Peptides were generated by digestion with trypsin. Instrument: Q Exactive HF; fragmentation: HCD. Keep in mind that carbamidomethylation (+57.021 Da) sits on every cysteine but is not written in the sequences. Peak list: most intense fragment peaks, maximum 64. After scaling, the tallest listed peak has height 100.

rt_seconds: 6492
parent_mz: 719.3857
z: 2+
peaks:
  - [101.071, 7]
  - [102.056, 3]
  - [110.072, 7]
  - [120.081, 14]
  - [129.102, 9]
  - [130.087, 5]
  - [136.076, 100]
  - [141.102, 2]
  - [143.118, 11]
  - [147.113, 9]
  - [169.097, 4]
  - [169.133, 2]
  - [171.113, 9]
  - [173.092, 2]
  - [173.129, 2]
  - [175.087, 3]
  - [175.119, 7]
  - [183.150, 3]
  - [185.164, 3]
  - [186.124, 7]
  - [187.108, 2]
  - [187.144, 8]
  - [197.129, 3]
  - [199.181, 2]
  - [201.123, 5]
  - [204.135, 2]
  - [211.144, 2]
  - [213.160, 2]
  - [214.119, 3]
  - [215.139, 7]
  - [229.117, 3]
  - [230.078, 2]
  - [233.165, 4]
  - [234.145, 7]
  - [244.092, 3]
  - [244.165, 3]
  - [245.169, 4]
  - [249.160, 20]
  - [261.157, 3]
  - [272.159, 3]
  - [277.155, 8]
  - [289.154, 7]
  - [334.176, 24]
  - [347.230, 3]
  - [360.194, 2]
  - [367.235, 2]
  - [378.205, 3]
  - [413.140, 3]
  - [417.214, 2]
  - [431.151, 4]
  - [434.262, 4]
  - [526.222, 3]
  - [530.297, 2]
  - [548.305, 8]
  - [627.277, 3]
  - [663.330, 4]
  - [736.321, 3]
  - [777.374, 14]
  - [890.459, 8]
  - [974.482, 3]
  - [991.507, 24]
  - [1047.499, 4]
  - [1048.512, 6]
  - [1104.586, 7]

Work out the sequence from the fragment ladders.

With m/z 719.3857 and charge 2+, the precursor has a neutral mass of 1436.757 Da.

The y ladder begins at 19.018 (water plus a proton) and is read from the C-terminus:
y1 147.113: +128.095 = K
y2 234.145: +87.032 = S
y3 347.230: +113.085 = L/I
y4 434.262: +87.032 = S
y6 663.330: +229.068 = a gap that could be D + N
y7 777.374: +114.044 = N
y9 991.507: +214.133 = a gap that could be L/I + T
y10 1104.586: +113.079 = L/I
Last y ion to whole peptide (MH+): 333.18 = a gap of unknown composition

With a proton (1.007) as the starting point, the b ladder from the N-terminus reads:
b2 171.113: +170.106 = a gap that could be A + V, or G + L/I
b3 334.176: +163.063 = Y
b5 548.305: +214.129 = a gap that could be L/I + T
b ion 890.459: +342.154 = a gap of unknown composition

Given the precursor mass, the b ion at 548.305 and the y ion at 991.507 break bonds that are 101.04 apart: T
Given the precursor mass, the b ion at 548.305 and the y ion at 777.374 break bonds that are 113.09 apart: L/I
Given the precursor mass, the b ion at 890.459 and the y ion at 663.330 break bonds that are 115.02 apart: D
Given the precursor mass, the b ion at 890.459 and the y ion at 434.262 break bonds that are 114.05 apart: N

Reading, N- to C-terminus: [170.106 Da]YLTLNDNSLSK (unresolved stretches are given as masses). Leu and Ile weigh the same, so both are written L.

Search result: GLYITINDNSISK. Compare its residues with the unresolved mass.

Gap 170.106 -> GL (170.106)
Calculated mass 1436.751 Da; observed 1436.757 Da.

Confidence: near certain, 99%
Identified fragments: 129.102 y1-H2O; 130.087 y1-NH3; 136.076 immonium Y; 143.118 a2; 147.113 y1; 171.113 b2; 173.129 int. SI-CO; 187.144 int. IT-CO; 197.129 int. IT-H2O; 201.123 int. SI; 215.139 int. IT; 230.078 int. ND; 234.145 y2; 249.160 int. LY-CO; 277.155 int. LY; 334.176 b3; 347.230 y3; 360.194 int. YIT-H2O; 378.205 int. YIT; 431.151 int. NDNS; 434.262 y4; 530.297 b5-H2O; 548.305 b5; 663.330 y6; 777.374 y7; 890.459 b8; 974.482 y9-NH3; 991.507 y9; 1104.586 y10